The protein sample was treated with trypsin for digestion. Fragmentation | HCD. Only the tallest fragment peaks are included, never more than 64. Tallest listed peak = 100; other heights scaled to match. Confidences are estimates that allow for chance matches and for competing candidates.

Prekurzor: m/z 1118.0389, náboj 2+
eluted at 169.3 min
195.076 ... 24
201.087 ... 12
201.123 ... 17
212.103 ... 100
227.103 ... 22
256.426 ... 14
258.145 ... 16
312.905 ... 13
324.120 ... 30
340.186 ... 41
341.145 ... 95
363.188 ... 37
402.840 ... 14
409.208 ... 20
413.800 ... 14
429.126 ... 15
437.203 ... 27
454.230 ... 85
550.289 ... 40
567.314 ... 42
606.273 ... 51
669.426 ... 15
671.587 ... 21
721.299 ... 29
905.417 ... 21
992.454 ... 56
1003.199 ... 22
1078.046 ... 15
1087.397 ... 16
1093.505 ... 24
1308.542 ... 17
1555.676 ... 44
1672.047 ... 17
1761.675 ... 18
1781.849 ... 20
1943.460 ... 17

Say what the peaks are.
363.188 y3 | 606.273 y5 | 721.299 y6 | 905.417 y8 | 992.454 y9 | 1093.505 y10 | 1555.676 y14 | 1781.849 y16 | 212.103 b2 | 341.145 b3 | 454.230 b4 | 567.314 b5 | 258.145 y2-H2O | 195.076 b2-NH3 | 324.120 b3-NH3 | 437.203 b4-NH3 | 550.289 b5-NH3 | 201.087 internal-EA | 227.103 internal-PE | 340.186 internal-PEL

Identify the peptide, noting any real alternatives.
NPELLIFDEATSALDNESEK
Estimated confidence: secure

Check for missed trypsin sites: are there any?
There are none.

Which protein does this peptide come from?
ABC transporter, ATP-binding protein (CT0215, Q8KFV5), residues 527 to 546.